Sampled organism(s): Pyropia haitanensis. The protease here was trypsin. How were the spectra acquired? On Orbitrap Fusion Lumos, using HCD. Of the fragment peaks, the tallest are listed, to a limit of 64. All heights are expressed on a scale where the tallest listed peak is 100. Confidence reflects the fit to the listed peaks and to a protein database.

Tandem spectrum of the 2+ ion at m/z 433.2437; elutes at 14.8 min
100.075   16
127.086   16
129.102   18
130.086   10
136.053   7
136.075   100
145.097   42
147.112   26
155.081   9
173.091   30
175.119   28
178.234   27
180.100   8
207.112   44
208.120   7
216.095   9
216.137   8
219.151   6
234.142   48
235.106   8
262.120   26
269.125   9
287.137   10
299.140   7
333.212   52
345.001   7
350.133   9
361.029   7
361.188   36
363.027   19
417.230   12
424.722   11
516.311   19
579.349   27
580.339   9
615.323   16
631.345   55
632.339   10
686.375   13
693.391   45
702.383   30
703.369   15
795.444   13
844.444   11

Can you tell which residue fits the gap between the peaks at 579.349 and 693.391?
Gap 114.042: asparagine (N), residue mass 114.043.

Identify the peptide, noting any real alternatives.
ATNFVVSK
ID confidence: almost certain, 99%

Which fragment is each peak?
y_3	333.21
y_2	234.14
y_6	693.39
a_2	145.10
int(NFV)	361.19
b_2	173.09
y_5	579.35
y_1	147.11
y_1-H2O	129.10
b_6	632.34
b_3	287.14
y_1-NH3	130.09
b_2-H2O	155.08
b_3-H2O	269.13

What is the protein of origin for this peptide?
Chaperonin GroEL, chloroplastic (groEL, Q1XDD8, Pyropia yezoensis), residues 122 to 129; it is shared, with other genes numbering 1.

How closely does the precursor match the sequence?
Theory gives m/z 433.2425; the error is then +2.7 ppm.

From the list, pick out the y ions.
y1, y2, y3, y5 and y6.